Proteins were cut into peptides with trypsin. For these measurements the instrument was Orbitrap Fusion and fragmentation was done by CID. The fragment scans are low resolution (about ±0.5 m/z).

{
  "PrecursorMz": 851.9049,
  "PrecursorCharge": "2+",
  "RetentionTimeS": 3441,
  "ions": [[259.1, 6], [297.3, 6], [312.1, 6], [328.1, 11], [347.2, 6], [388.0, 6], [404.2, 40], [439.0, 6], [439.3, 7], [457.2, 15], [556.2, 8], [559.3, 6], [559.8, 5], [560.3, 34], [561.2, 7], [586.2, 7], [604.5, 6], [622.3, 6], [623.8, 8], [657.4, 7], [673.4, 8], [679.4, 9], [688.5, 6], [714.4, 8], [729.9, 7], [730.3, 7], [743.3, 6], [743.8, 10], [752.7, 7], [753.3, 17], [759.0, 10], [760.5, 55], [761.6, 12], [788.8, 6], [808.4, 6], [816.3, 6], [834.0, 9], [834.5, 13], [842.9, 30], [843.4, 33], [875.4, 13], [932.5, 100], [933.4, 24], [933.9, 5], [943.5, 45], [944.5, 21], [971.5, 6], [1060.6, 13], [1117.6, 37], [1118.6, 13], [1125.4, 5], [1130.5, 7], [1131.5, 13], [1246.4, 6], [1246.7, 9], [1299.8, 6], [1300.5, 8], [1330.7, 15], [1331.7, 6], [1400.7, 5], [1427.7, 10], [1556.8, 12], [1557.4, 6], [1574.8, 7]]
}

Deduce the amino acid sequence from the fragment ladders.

Precursor at m/z 851.9049 and 2+, hence neutral mass 1701.795 Da.

Here is the y series, read from the C-terminus and starting from water plus a proton (19.018):
y ion 347.2: +328.2 = an unassigned stretch
y ion 404.2: +57.0 = G
y ion 560.3: +156.1 = perhaps R, or G + V (order unknown)
y ion 673.4: +113.1 = L/I
y ion 760.5: +87.1 = S
y ion 875.4: +114.9 = D
y ion 932.5: +57.1 = G
y ion 1060.6: +128.1 = K/Q
y ion 1117.6: +57.0 = G
y ion 1246.7: +129.1 = E
Gap between the last y ion and the whole peptide (MH+): 456.1 = an unassigned stretch

Take a proton (1.007) as the start and read the b series from the N-terminus:
b ion 328.1: +327.1 = an unassigned stretch
b ion 457.2: +129.1 = E
b ion 586.2: +129.0 = E
b ion 943.5: +357.3 = an unassigned stretch
b ion 1299.8: +356.3 = an unassigned stretch
b ion 1427.7: +127.9 = perhaps K/Q, or A + G (order unknown)
b ion 1556.8: +129.1 = E
From the last b ion to the whole peptide (MH+, less water): 128.0 = K/Q

Across the two ladders, b 1427.7 to the complement of y 347.2: 71.1 = A

So far the sequence reads [327.1]EEG(K/Q)GDSL[156.1]GAE(K/Q), with masses in place of the unread parts. L is written for L/I.

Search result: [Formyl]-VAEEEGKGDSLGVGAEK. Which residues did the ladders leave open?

327.1 Da is [Formyl]-VAE, whose residues add up to 327.143.
156.1 Da is GV, whose residues add up to 156.090.
The peptide's calculated mass is 1701.806 Da.

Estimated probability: 85%
Ion assignments: 932.5 is y10 | 760.5 is y8 | 943.5 is b9 | 404.2 is y4 | 1117.6 is y12 | 560.3 is y6 | 843.4 is precursor-H2O^2 | 933.4 is y10 iso1 | 944.5 is b9 iso1 | 753.3 is b7-H2O | 457.2 is b4 | 875.4 is y9 | 1118.6 is y12 iso1 | 1060.6 is y11 | 1556.8 is b16 | 761.6 is y8 iso1 | 328.1 is b3 | 743.8 is y15-H2O^2 | 1427.7 is b15 | 1246.7 is y13 | 623.8 is y13^2 | 714.4 is b15^2 | 673.4 is y7 | 561.2 is y6 iso1 | 586.2 is b5 | 1299.8 is b13 | 559.3 is y12^2 | 347.2 is y3 | 688.5 is y14^2 | 259.1 is y2-NH3 | 1125.4 is b11-H2O